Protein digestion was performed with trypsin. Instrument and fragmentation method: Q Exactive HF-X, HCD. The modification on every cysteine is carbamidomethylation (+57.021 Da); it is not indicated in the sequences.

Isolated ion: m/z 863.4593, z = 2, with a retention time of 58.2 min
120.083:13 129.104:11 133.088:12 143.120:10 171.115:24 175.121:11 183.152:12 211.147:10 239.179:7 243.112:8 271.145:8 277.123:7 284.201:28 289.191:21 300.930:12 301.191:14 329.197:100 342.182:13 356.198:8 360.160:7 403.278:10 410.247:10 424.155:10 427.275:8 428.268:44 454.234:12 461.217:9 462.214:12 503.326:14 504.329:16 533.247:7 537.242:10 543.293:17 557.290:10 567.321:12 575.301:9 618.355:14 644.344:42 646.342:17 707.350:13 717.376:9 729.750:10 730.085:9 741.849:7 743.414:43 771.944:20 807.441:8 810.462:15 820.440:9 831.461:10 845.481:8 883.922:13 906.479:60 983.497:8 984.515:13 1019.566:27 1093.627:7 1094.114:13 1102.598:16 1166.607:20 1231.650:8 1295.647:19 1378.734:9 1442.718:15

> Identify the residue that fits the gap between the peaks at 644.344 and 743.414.
Measured gap 99.070 versus residue mass 99.068: a match to valine (V).

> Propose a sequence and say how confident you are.
VAIFEM[Oxidation]LYVTDVPGR
How sure: near certain
Also possible: none

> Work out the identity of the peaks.
120.083 is F immonium | 143.120 is a2 | 171.115 is b2 | 175.121 is y1 | 277.123 is internal FE | 284.201 is b3 | 329.197 is y3 | 428.268 is y4 | 537.242 is internal IFEM[Oxidation] | 543.293 is y5 | 644.344 is y6 | 707.350 is b6 | 743.414 is y7 | 820.440 is b7 | 831.461 is prec-64^2+ | 906.479 is y8 | 983.497 is b8 | 1019.566 is y9 | 1102.598 is y10-64 | 1166.607 is y10 | 1231.650 is y11-64 | 1295.647 is y11 | 1442.718 is y12

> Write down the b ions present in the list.
b2, b3, b6, b7 and b8.